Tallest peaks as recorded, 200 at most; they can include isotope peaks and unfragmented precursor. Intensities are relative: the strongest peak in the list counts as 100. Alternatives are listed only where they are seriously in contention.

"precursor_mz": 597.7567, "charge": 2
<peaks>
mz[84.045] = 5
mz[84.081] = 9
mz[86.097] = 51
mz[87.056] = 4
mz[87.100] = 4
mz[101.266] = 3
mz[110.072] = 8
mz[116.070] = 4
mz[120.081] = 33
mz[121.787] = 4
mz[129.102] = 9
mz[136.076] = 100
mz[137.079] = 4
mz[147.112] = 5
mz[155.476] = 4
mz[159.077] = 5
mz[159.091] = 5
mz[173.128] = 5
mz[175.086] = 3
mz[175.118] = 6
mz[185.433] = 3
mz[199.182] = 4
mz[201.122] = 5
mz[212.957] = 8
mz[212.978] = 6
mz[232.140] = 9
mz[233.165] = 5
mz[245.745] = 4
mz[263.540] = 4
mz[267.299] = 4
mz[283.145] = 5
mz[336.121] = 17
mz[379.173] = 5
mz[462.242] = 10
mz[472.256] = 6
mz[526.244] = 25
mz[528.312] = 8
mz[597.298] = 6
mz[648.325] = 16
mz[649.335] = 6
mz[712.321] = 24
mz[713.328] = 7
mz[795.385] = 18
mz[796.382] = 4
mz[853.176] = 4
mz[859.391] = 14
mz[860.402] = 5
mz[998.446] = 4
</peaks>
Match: DGYFWFM(+15.99)GR (99%)
Chemical formula: C57H71N13O14S
Explained intensity: 55%
Backbone bonds with an ion: 6 of 8
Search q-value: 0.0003
Protein: medium-chain acyl-CoA ligase (ACSM5, E1BHV3)
Position in protein: 462-470
Organism: Bos taurus
Peak labels: 136.076 [Imm-Y], 120.081 [Imm-F], 526.244 [y4], 712.321 [y5], 336.121 [b3], 648.325 [y5-64], 859.391 [y6], 462.242 [y4-64], 232.140 [y2], 713.328 [y5 iso1], 175.118 [y1], 379.173 [y3], 159.091 [Imm-W], 860.402 [y6 iso1], 137.079 [Imm-Y iso1]

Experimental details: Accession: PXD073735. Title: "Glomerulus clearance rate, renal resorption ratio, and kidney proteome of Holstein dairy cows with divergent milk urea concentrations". Derived from Bos taurus. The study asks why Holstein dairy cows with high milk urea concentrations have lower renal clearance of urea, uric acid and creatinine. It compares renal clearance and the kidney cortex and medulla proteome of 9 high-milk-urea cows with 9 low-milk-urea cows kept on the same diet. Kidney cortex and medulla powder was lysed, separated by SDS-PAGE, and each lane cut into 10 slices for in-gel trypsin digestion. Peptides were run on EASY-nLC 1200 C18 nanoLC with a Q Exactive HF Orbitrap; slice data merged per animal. Sample details: strain: German Holstein; material: kidney cortex and medulla; medium: total mixed ration, 15% crude protein. Digested with trypsin. Acquisition was done on Q Exactive HF.